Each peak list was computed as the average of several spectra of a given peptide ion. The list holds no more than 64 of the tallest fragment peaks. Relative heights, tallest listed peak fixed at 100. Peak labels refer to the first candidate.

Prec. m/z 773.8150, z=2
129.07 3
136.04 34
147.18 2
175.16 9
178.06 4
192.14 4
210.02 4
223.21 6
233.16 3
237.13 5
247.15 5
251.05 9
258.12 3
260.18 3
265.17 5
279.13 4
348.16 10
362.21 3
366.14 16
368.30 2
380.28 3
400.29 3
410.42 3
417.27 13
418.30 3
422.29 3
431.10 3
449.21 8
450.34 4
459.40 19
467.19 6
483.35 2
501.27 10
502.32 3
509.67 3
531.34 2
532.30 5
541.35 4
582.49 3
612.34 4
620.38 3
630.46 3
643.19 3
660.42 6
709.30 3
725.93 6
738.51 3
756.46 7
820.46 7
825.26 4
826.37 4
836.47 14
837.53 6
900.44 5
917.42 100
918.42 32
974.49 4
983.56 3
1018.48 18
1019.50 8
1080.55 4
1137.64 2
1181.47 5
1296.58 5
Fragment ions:
- 175.16: y1
- 223.21: a2
- 233.16: b2-H2O
- 251.05: b2
- 348.16: b3-H2O
- 366.14: b3
- 400.29: y3-NH3
- 417.27: y3
- 418.30: y3 13C
- 459.40: y7++
- 501.27: a4
- 532.30: y4
- 612.34: b5-H2O
- 660.42: y5
- 709.30: b6-H2O
- 820.46: y6
- 900.44: y7-NH3
- 917.42: y7
- 918.42: y7 13C
- 1018.48: y8
- 1019.50: y8 13C
- 1181.47: y9
- 1296.58: y10
Best hit: YSDYTPC(+57.02)QDQNR [firm]
PTMs: carbamidomethylation on C7
Elemental formula: C63H91N19O25S
Calculated monoisotopic mass: 1545.6154 Da

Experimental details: The sample material stems from Zea mays. Peptide fragmentation: HCD. Fragment tolerance: 0.5 m/z.